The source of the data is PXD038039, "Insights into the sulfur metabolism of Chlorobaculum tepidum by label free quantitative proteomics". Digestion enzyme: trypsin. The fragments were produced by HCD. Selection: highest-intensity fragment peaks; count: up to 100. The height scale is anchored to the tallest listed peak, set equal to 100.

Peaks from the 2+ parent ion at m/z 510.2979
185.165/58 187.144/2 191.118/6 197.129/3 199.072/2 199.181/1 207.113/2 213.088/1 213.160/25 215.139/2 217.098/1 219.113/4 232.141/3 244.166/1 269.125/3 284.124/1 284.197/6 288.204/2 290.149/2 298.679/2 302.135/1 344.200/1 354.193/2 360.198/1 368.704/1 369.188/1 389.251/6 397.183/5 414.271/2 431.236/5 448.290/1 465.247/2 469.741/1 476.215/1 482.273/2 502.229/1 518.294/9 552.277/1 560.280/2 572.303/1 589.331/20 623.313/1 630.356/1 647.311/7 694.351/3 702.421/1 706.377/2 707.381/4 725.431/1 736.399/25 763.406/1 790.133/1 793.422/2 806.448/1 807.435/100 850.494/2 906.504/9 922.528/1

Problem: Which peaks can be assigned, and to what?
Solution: 288.204 = y2 +IR, 389.251 = y3 +T, 518.294 = y4 +E, 589.331 = y5 +A, 736.399 = y6 +F, 368.704 = y6++, 807.435 = y7 +A, 906.504 = y8 +V, 213.160 = b2 +LV, 284.197 = b3 +A, 572.303 = y5-NH3, 185.165 = a2, 187.144 = int(TI-CO), 191.118 = int(AF-CO), 197.129 = int(TI-H2O), 215.139 = int(TI), 219.113 = int(AF), 284.124 = int(AET-H2O), 290.149 = int(AFA), 302.135 = int(AET)

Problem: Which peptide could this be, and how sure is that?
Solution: LVAFAETIR 99%

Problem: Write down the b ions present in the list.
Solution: b2 and b3.

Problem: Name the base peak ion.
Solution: m/z 807.435 corresponds to y7, i.e. the last 7 residues (AFAETIR), charge 1+.

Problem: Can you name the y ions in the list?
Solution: y2, y3, y4, y5, y6, y7 and y8.

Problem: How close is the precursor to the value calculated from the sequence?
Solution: With a calculated m/z of 510.2978, the error comes to +0.1 ppm.